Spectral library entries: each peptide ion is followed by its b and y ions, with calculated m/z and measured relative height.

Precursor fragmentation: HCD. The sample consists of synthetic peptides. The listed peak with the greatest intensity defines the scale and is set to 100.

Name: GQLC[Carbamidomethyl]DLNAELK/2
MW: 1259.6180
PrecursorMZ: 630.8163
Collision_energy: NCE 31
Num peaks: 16
147.113 62 y1
186.087 100 b2
260.197 24 y2
299.171 24 b3
344.205 2 y6^2+
389.239 8 y3
459.202 3 b4
460.277 6 y4
574.229 7 b5
574.320 50 y5
602.306 6 y10^2+
687.404 78 y6
802.430 47 y7
962.461 39 y8
1075.545 10 y9
1114.520 1 b10

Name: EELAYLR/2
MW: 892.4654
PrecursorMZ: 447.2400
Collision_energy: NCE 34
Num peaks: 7
175.119 49 y1
259.092 17 b2
288.203 27 y2
451.266 69 y3
522.303 100 y4
635.388 62 y5
764.430 6 y6

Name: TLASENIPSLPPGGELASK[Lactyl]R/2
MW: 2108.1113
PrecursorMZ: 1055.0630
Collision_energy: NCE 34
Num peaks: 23
175.119 6 y1
215.139 6 b2
286.176 4 b3
373.208 2 b4
375.235 2 y2
462.267 2 y3
502.251 2 b5
533.304 3 y4
542.293 8 y10^2+
616.294 8 b6
646.388 3 y5
729.378 10 b7
832.452 1 y7
889.474 4 y8
913.463 1 b9
986.527 7 y9
1026.547 1 b10
1083.579 80 y10
1196.663 3 y11
1283.695 6 y12
1380.748 100 y13
1493.832 3 y14
1607.875 3 y15

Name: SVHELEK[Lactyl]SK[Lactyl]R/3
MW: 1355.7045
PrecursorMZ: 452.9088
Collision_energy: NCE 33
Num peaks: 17
175.119 29 y1
187.108 2 b2
188.121 1 y2^2+
231.637 4 y3^2+
324.167 22 b3
331.695 7 y4^2+
375.235 22 y2
452.759 1 y6^2+
453.209 45 b4
462.267 100 y3
566.293 17 b5
585.809 2 y8^2+
662.383 30 y4
695.336 13 b6
791.426 5 y5
904.510 2 y6
1033.552 2 y7

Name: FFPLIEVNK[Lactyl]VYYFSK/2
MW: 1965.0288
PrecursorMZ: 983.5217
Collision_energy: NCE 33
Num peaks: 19
147.113 19 y1
234.145 55 y2
295.144 62 b2
381.213 54 y3
392.197 29 b3
505.281 13 b4
544.277 76 y4
618.365 5 b5
707.340 100 y5
747.408 4 b6
806.408 44 y6
836.453 14 y13^2+
1006.524 22 y7
1120.567 61 y8
1219.636 49 y9
1348.678 89 y10
1461.762 63 y11
1574.846 16 y12
1671.899 18 y13

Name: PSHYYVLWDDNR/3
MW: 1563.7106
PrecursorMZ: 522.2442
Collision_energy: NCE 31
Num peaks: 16
175.119 100 y1
185.092 10 b2
243.111 4 b4^2+
289.162 69 y2
322.151 17 b3
324.642 5 b5^2+
374.177 7 b6^2+
404.189 40 y3
485.214 17 b4
519.216 69 y4
648.278 30 b5
705.295 66 y5
747.346 40 b6
818.379 34 y6
860.430 15 b7
917.448 2 y7